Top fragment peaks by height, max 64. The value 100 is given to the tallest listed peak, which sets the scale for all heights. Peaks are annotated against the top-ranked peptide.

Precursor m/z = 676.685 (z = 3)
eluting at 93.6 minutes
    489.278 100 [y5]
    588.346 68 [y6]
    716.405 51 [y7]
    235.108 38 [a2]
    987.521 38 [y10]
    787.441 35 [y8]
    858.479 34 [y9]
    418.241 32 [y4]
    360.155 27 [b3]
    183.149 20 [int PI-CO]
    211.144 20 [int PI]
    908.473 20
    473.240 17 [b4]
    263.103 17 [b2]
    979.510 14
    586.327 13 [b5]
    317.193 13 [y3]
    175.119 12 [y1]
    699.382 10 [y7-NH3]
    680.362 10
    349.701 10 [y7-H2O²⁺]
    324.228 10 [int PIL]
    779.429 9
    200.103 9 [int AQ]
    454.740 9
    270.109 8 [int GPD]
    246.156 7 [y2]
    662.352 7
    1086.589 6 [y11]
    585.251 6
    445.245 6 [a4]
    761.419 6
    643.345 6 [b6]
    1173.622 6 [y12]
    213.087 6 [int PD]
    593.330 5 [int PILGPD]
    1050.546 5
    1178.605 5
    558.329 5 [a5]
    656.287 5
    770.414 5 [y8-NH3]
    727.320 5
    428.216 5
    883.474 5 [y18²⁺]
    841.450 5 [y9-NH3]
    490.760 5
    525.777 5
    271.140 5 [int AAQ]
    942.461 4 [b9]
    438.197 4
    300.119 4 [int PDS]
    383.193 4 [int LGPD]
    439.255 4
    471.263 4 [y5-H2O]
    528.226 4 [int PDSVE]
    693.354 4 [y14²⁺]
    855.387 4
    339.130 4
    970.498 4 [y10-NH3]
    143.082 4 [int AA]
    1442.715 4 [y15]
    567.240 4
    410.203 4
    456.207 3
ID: DFPILGPDSVEAAQVATAAR (99%)
Chemical formula: C89H142N24O30
Theoretical neutral mass: 2027.0324 Da
Share of listed intensity explained: 83%
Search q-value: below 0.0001
Precursor neutral mass: 2027.033 Da
Residues whose order the peaks leave open: D1-F2, P7-D8

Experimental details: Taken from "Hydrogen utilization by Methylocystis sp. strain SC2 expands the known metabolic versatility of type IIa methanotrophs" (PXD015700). Sample source (organism): Methylocystis hydrogenophila. The peptides come from proteins digested with trypsin. The instrument in this experiment was Q Exactive.